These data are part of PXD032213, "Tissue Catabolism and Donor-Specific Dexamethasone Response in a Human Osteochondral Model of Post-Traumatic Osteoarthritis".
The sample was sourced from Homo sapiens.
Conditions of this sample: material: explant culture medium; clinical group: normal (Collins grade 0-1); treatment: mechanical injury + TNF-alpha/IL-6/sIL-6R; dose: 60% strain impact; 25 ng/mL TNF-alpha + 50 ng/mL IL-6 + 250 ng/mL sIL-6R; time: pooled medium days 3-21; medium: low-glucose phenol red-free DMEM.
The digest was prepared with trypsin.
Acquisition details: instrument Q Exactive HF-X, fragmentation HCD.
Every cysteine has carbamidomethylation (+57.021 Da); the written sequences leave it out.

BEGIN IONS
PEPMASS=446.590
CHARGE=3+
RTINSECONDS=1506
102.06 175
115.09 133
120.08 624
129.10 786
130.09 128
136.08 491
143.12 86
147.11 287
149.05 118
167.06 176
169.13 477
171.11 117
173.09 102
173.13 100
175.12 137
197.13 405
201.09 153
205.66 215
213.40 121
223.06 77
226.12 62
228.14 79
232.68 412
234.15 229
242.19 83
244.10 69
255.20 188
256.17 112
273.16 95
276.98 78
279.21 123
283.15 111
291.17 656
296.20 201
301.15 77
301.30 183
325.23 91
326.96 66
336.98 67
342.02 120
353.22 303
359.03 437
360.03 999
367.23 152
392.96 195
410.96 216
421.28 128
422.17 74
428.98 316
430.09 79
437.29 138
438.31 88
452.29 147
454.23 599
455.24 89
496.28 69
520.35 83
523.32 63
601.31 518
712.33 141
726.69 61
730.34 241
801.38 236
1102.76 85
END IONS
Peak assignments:
mz,ion
147.11,y1
234.15,y2
291.17,y3
454.23,y4
601.31,y5
301.15,y5^2
730.34,y6
801.38,y7
242.19,b2
438.31,b4
129.10,y1-18
130.09,y1-17
273.16,y3-18
712.33,y6-18
421.28,b4-17
520.35,b5-17
296.20,b6-17^2
325.23,int(KPV)
367.23,int(PVVA)
496.28,int(PVVAE)
102.06,Imm-E
120.08,Imm-F
136.08,Imm-Y
Candidates:
- LKPVVAEFYGSK - 0.99
Modified residues: none
Calculated mass: 1336.7391 Da
Matched intensity: 46%
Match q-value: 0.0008
Protein: Serotransferrin (TF, P02787)
Observed mass: 1336.748 Da
Residues the ladder does not order: L1-K2, P3-V4